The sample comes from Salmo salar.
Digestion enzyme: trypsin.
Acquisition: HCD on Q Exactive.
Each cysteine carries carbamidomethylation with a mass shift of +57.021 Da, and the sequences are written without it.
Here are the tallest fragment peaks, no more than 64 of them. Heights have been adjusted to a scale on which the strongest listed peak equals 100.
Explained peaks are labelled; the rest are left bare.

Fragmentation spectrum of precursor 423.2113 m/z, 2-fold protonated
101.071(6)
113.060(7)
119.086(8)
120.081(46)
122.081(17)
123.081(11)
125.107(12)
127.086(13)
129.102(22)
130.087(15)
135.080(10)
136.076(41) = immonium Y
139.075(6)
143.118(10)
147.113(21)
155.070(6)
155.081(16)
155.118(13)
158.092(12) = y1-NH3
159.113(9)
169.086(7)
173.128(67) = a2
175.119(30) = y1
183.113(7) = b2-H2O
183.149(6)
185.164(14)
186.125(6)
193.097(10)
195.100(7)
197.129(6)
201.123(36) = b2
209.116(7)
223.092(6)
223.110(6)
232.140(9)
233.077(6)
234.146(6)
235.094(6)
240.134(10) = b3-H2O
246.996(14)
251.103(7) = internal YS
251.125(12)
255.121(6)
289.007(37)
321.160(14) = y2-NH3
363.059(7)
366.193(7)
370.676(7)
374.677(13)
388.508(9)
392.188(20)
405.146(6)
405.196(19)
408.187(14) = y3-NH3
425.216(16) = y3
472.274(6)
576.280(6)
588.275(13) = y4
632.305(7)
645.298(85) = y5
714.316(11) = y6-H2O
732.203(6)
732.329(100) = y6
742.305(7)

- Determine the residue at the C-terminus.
  Arginine [R].

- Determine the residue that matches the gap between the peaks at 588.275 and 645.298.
  The residue mass of glycine (G) is 57.021, which matches the gap of 57.023.

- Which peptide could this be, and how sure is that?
  1. LSGYSYR (very strong, 99%)

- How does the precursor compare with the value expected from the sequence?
  From the calculated m/z, 423.2112, an error of +0.2 ppm follows.

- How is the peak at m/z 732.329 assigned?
  m/z 732.329 is y6: the last 6 residues (SGYSYR), charge 1+.

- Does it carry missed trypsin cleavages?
  Zero.